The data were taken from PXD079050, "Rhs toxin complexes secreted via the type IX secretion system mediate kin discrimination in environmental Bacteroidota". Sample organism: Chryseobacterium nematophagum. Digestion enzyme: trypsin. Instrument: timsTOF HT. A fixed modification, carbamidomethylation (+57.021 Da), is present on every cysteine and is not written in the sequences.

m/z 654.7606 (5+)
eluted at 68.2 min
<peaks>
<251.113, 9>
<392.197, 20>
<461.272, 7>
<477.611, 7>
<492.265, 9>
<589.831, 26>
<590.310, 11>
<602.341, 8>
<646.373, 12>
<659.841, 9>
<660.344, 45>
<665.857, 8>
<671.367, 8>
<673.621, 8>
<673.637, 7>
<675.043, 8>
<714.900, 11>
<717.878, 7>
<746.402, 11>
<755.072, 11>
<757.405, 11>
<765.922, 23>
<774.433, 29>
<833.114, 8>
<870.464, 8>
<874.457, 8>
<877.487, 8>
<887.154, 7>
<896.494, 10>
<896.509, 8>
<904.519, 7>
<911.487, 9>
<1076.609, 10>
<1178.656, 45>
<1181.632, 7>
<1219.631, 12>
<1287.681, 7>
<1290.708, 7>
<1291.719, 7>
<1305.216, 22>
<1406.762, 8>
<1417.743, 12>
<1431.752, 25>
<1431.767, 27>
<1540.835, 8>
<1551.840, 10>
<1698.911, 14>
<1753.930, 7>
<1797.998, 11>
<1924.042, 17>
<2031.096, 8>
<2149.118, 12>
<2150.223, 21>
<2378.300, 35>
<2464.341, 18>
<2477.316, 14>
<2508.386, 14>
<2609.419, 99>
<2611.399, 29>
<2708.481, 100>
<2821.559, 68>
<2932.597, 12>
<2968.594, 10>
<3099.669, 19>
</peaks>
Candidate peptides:
- GLMFLVTEDLKVAVSTHHIPVAHIAENISK (confidence 99%)
PTMs: none | Formula: C148H241N39O42S | Calculated monoisotopic mass: 3268.7642 Da | Precursor error: +0.7 ppm | Backbone bonds with an ion: 16 of 29 | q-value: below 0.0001 | Source protein: 4-hydroxythreonine-4-phosphate dehydrogenase PdxA (pdxA, A0A3M7TJ93) | Protein positions: 152-181 | Observed mass: 3268.767 Da | Residues whose order the peaks leave open: G1-L2, V6-T7, E8-K11, A13-V14, S15-H17, P20-A22, N27-K30
Peak assignments: 461.272 [y4], 590.310 [y5], 774.433 [y7], 911.487 [y8], 1178.656 [y11], 589.831 [y11++], 1291.719 [y12], 646.373 [y12++], 714.900 [y13++], 1753.930 [y16], 877.487 [y16++], 1924.042 [y18], 675.043 [y19+++], 2508.386 [y23], 2708.481 [y25], 2821.559 [y26], 2968.594 [y27], 3099.669 [y28], 660.344 [b18+++], 2609.419 [b24], 1305.216 [b24++], 870.464 [b24+++], 757.405 [y7-NH3], 1181.632 [y22-NH3++], 392.197 [internal LMF]